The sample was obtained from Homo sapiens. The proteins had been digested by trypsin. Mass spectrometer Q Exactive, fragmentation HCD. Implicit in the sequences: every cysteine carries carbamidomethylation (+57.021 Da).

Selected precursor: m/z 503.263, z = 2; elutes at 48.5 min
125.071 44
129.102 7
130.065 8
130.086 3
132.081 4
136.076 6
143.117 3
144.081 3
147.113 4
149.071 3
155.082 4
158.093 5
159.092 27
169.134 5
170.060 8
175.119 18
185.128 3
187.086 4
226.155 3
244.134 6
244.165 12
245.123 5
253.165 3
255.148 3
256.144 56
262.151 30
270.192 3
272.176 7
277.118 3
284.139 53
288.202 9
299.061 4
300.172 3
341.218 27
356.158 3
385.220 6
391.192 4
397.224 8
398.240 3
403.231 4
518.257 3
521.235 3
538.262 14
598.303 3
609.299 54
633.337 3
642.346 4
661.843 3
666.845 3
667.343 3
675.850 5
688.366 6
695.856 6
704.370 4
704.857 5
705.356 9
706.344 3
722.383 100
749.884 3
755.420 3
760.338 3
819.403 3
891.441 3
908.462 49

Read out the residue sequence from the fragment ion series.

Neutral mass 1004.511 Da (precursor m/z 503.263, 2+).

y ions, from the C-terminus, starting at water plus a proton (19.018):
y1 175.119: +156.101 = R
y2 262.151: +87.032 = S
y3 391.192: +129.041 = E
y4 538.262: +147.070 = F
y5 609.299: +71.037 = A
y6 722.383: +113.084 = L/I
y7 908.462: +186.079 = W
Remaining mass between the last y ion and MH+: 97.06 = P

Start at 1.007 (a proton) and follow the b series from the N-terminus:
b2 284.139: +283.132 = a gap that could be P + W
b3 397.224: +113.085 = L/I

The matched peptide is PWLAFESR, calculated mass 1004.508 Da. Telling L from I takes more than these masses.

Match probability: 0.99
Fragment matches:
175.119: y1 +R
262.151: y2 +S
391.192: y3 +E
538.262: y4 +F
609.299: y5 +A
722.383: y6 +L
908.462: y7 +W
284.139: b2 +PW
397.224: b3 +L
158.093: y1-NH3
245.123: y2-NH3
521.235: y4-NH3
704.370: y6-H2O
705.356: y6-NH3
891.441: y7-NH3
256.144: a2
185.128: internal LA
272.176: internal WL-CO
277.118: internal FE
300.172: internal WL
159.092: imm(W)